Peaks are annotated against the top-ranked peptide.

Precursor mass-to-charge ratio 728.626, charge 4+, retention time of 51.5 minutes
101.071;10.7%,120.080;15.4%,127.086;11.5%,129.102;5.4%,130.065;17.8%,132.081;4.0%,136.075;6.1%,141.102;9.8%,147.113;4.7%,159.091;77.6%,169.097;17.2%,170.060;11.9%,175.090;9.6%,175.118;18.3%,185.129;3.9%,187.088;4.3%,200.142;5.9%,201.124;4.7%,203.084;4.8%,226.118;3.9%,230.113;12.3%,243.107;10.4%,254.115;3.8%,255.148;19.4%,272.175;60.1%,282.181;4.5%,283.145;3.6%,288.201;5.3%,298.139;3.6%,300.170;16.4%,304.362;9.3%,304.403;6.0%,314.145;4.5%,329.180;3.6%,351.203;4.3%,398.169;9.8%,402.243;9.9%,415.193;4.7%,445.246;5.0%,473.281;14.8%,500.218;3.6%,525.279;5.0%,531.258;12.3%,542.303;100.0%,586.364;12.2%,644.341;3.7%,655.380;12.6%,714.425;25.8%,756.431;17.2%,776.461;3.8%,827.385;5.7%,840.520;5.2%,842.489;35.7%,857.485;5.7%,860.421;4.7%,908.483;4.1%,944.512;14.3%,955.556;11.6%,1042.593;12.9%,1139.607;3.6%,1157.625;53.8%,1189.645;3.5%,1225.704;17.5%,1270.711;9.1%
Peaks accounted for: y1+ 175.118 | y4+ 445.246 | y5+ 542.303 | y6+ 655.380 | y7+ 756.431 | y8+ 857.485 | y9+ 944.512 | b2+ 203.084 | b5+ 531.258 | b6+ 644.341 | b8+ 860.421 | y5-NH3+ 525.279 | a2+ 175.090 | int(PAL) 282.181 | int(NQA) 314.145 | int(TQV) 329.180 | Q immonium 101.071 | W immonium 159.091
Interpretation: AMTQVLSEPMVWNQAPALSTTLPNGVR
Confidence: 90%
Also possible: -
PTMs: none; Formula: C127H207N35O39S2; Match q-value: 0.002; Neutral mass: 2910.475 Da; Termini: one end was not made by the enzyme

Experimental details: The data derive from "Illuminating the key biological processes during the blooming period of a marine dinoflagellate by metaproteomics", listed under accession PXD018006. Material from Prorocentrum donghaiense was analysed. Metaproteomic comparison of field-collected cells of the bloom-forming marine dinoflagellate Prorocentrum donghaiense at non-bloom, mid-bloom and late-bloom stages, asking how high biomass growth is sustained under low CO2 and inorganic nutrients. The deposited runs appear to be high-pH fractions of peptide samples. Digest: trypsin. The mass spectrometer used was Q Exactive HF, with HCD as the fragmentation method.